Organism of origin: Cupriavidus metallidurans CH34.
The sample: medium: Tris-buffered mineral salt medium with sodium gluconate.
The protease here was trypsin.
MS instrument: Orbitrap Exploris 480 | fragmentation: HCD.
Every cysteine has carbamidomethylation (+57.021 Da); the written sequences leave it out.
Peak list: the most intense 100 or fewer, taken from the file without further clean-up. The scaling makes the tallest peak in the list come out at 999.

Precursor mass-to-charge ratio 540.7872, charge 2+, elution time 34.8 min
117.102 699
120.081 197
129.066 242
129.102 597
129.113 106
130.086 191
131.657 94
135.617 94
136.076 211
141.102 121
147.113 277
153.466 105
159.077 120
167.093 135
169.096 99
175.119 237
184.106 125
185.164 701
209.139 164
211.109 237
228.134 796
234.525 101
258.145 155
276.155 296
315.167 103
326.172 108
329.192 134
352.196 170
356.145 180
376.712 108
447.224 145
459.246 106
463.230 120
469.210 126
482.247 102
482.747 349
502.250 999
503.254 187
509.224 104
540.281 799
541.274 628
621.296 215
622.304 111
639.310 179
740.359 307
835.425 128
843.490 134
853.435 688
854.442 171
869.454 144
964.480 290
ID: VQLTHPEEK (99%)
Modified residues: none; Calculated monoisotopic mass: 1079.5611 Da; Error: -1.2 ppm; Bonds covered: 6 of 8; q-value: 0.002; Measured neutral mass: 1079.560 Da; Specificity: one end was not made by the enzyme; Residues the ladder does not order: V1-Q2, P6-E7
Annotated peaks:
| m/z | ion |
|---|---|
| 129.102 | y1-H2O |
| 130.086 | y1-NH3 |
| 147.113 | y1 |
| 211.109 | b2-NH3 |
| 228.134 | b2 |
| 258.145 | y2-H2O |
| 276.155 | y2 |
| 352.196 | int(LTH) |
| 356.145 | int(PEE) |
| 482.247 | y8-H2O++ |
| 502.250 | y4 |
| 503.254 | y4 iso1 |
| 621.296 | y5-H2O |
| 622.304 | y5-H2O iso1 |
| 639.310 | y5 |
| 740.359 | y6 |
| 835.425 | y7-H2O |
| 853.435 | y7 |
| 854.442 | y7 iso1 |
| 964.480 | y8-NH3 |